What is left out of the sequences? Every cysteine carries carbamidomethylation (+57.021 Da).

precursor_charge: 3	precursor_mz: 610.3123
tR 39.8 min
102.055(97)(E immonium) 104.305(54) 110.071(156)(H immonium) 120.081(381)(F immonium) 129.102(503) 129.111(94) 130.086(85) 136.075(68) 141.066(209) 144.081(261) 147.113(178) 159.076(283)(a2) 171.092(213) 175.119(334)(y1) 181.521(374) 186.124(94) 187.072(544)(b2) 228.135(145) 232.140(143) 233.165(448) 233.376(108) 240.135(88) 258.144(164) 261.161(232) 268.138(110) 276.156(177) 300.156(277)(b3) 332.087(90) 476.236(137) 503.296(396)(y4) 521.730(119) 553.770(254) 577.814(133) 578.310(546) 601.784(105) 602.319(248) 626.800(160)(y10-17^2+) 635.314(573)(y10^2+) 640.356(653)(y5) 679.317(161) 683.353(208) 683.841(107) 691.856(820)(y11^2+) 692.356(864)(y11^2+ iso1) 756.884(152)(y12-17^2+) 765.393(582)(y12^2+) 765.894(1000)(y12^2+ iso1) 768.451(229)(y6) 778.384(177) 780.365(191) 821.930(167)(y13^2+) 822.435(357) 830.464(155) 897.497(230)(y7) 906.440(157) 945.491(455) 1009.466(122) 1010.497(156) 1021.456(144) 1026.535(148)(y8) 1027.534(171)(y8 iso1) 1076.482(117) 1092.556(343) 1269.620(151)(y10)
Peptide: GELFLNEEEKHSIQR 99%
Elemental formula: C79H125N23O27
Theoretical neutral mass: 1827.9115 Da
Precursor error: +1.9 ppm
Explained intensity: 50%
Bond coverage: 10 of 14
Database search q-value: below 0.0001
Protein: Bromodomain-containing protein (TGME49_264640, S8GH82)
Protein positions: 210-224

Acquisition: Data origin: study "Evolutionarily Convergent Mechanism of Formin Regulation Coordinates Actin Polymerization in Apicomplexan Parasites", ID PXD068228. Origin (species): Toxoplasma gondii ME49. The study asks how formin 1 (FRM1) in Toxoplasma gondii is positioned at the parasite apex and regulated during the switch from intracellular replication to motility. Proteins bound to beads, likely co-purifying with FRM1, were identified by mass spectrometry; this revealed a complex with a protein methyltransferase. Proteolysis was carried out with trypsin. Mass spectrometer: Orbitrap Eclipse.